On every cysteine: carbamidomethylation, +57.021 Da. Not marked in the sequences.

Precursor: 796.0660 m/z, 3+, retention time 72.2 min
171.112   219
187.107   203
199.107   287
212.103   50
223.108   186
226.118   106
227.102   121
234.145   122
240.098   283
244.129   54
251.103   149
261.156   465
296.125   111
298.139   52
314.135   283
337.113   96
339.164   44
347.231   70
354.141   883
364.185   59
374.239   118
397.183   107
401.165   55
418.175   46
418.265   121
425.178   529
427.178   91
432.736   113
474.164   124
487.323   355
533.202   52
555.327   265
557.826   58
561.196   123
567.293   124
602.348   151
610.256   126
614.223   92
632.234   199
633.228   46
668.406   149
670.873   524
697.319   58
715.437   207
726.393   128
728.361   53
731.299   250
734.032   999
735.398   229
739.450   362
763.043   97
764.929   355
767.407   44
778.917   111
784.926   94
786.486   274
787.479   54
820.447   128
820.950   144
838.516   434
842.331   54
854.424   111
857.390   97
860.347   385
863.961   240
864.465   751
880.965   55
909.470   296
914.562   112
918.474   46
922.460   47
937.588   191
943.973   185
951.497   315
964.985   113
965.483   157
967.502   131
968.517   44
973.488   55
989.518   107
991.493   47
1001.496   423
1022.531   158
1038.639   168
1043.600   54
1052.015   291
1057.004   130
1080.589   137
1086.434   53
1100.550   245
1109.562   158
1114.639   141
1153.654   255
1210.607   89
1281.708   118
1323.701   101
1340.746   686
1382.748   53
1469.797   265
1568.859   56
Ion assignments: y2 = 261.156 | y3 = 374.239 | y4 = 487.323 | y5 = 602.348 | y6 = 715.437 | y7 = 786.486 | y8 = 914.562 | y9 = 1043.600 | y10 = 1114.639 | y10 2+ = 557.826 | y12 = 1340.746 | y12 2+ = 670.873 | y13 = 1469.797 | y13 2+ = 735.398 | y14 = 1568.859 | y14 2+ = 784.926 | y15 2+ = 820.447 | y16 2+ = 863.961 | y17 2+ = 943.973 | y18 2+ = 1001.496 | y19 2+ = 1052.015 | y20 2+ = 1100.550 | y20 3+ = 734.032 | y21 3+ = 763.043 | b2 = 187.107 | y2-NH3 = 244.129 | y12-NH3 = 1323.701 | y13-H2O 2+ = 726.393 | internal PTD-H2O = 296.125 | internal PEA = 298.139 | internal PTD = 314.135 | internal SPTD = 401.165 | internal CSAV = 418.175 | internal PTDC = 474.164 | internal PTDCS = 561.196 | internal PTDCSA = 632.234 | y15 2+ isotope = 820.950
Interpretation: VSPTDCSAVEPEAEKALDLINK
Confidence in the match: 99%
Other candidates: none in contention
Chemical formula: C101H168N26O38S
Calculated mass: 2385.1734 Da
Share of listed intensity explained: 43%
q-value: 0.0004
Source protein: Histidine-rich glycoprotein (HRG, P04196)
Location: 19-40
Protein's organism: Homo sapiens
Termini: one end was not made by the enzyme

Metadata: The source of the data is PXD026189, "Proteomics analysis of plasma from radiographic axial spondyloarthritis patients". Species sampled: Homo sapiens. Sample details: material: depleted plasma; time: baseline; treatment: none (pre-treatment); clinical group: axial spondyloarthritis, responder. Proteins were cut into peptides with trypsin. Instrument used: Q Exactive HF.